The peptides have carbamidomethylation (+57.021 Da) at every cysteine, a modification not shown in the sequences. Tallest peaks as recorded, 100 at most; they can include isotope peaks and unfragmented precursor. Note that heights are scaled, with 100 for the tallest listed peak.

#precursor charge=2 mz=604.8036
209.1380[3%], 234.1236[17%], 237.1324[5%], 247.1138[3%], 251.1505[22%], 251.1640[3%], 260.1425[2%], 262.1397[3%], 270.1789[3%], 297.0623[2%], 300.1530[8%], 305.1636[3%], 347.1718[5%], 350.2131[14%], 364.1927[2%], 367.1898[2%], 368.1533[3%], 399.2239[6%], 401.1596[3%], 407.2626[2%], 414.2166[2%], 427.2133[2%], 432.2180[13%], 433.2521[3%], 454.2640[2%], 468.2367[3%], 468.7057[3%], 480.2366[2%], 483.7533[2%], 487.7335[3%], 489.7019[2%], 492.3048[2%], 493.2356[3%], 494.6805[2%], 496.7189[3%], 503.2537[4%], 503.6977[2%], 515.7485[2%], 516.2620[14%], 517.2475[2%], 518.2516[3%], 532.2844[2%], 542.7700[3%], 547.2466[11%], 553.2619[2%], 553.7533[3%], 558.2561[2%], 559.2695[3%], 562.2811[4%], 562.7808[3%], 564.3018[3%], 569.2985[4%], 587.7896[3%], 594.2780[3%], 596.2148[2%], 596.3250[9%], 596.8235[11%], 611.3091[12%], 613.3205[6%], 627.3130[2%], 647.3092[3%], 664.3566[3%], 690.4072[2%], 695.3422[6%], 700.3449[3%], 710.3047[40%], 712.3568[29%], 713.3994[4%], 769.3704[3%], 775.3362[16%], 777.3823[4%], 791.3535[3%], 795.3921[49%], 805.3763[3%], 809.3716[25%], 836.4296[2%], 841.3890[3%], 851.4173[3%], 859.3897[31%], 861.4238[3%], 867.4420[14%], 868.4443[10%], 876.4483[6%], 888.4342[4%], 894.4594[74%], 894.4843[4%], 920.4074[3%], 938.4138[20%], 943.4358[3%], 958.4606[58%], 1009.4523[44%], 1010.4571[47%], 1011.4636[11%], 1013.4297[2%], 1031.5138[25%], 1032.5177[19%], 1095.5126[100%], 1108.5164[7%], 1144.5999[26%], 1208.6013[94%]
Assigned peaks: 611.3091 -> y5, 712.3568 -> y6 +T, 859.3897 -> y7 +M(+15.99), 958.4606 -> y8 +V, 1095.5126 -> y9 +H, 251.1505 -> b2 +IH, 350.2131 -> b3 +V, 493.2356 -> y4-17, 594.2780 -> y5-17, 795.3921 -> y7-64, 841.3890 -> y7-18, 894.4594 -> y8-64, 1031.5138 -> y9-64, 433.2521 -> b4-64, 1208.6013 -> precursor, 1032.5177 -> y9-64 iso1
Ranking:
  IHVM(+15.99)TTFSTR, 0.99
PTMs: oxidation on M4 | Chemical formula: C52H85N15O16S | Mass error: -7.7 ppm | Explained intensity: 50% | Protein: NACHT, LRR and PYD domains-containing protein 5 (NLRP5, Q647I9) | Species: Bos taurus | Neutral mass: 1207.593 Da
Probably mixed in: VVAEVYDQER/2 at m/z 604.30, with 270.1789 -> b3, 432.2180 -> y3, 710.3047 -> y5, 809.3716 -> y6, 938.4138 -> y7, 1009.4523 -> y8, 1108.5164 -> y9

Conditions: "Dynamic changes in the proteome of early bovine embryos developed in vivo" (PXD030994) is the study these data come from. The sample derives from Bos taurus. Sample conditions: strain: Holstein (donor dams); material: pooled embryos; setting: developed in vivo; time: blastocyst. Protease for the digest: trypsin. Note that the instrument was timsTOF Pro.